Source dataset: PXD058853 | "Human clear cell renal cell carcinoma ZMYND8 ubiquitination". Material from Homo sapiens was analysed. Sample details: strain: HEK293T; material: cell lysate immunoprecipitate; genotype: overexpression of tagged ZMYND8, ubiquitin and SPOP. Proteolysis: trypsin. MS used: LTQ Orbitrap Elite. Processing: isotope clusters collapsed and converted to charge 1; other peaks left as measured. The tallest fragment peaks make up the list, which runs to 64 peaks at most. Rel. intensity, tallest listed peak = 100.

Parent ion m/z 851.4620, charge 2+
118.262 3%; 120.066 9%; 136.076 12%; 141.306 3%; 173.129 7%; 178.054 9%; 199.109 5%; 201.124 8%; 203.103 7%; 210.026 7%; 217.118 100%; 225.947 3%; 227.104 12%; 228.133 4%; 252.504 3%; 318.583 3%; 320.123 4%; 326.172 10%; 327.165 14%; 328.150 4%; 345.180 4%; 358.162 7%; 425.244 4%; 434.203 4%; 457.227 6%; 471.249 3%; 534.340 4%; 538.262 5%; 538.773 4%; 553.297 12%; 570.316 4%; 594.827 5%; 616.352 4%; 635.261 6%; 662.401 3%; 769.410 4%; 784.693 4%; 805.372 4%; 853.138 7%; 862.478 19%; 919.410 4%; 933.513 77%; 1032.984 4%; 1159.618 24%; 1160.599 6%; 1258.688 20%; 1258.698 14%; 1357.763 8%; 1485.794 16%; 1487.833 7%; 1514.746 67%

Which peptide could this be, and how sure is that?
VLHALQEAAPEVVQPT
Estimated probability: 99%
Alternatives: -

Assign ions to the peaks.
120.066 [y(1) +T] | 217.118 [y(2) +P] | 345.180 [y(3) +Q] | 769.410 [y(7)] | 534.340 [b(5)] | 662.401 [b(6) +Q] | 862.478 [b(8) +EA] | 933.513 [b(9) +A] | 1159.618 [b(11) +PE] | 1258.688 [b(12) +V] | 1357.763 [b(13) +V] | 1485.794 [b(14) +Q] | 199.109 [y(2)-H2O] | 327.165 [y(3)-H2O] | 328.150 [y(3)-NH3] | 227.104 [internal-PE] | 228.133 [internal-VQ] | 326.172 [internal-PEV] | 425.244 [internal-PEVV] | 553.297 [internal-PEVVQ]